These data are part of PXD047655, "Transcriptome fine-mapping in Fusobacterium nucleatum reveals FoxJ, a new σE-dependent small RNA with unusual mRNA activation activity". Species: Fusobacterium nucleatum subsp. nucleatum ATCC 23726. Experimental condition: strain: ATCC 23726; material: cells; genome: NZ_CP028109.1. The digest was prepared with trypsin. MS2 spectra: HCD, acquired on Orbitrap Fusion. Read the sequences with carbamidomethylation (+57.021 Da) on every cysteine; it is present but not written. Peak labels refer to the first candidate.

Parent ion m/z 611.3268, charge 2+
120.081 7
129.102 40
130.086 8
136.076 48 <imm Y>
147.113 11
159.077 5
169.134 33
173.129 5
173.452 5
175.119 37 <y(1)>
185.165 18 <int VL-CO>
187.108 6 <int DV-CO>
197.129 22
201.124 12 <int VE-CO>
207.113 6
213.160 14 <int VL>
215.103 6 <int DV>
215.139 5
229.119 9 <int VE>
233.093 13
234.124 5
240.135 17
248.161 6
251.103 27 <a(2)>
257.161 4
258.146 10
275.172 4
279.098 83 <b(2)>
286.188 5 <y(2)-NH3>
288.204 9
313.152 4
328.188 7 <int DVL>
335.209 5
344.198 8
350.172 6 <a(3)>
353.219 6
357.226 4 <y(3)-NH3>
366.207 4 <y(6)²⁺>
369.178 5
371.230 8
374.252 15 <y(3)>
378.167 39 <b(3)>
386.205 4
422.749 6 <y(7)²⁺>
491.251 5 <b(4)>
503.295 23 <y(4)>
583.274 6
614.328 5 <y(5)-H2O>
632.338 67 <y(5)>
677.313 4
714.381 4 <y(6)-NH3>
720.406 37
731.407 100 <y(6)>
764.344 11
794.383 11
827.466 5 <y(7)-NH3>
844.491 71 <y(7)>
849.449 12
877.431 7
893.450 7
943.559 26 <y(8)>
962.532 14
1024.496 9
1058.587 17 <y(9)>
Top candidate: YDVLVEEAKR
Assignment confidence: high
Mods: none
Monoisotopic mass: 1220.6401 Da
Share of listed intensity explained: 64%
Protein: ABC transporter, substrate-binding protein, family 5 (dppA, D5RB36)
Measured neutral mass: 1220.639 Da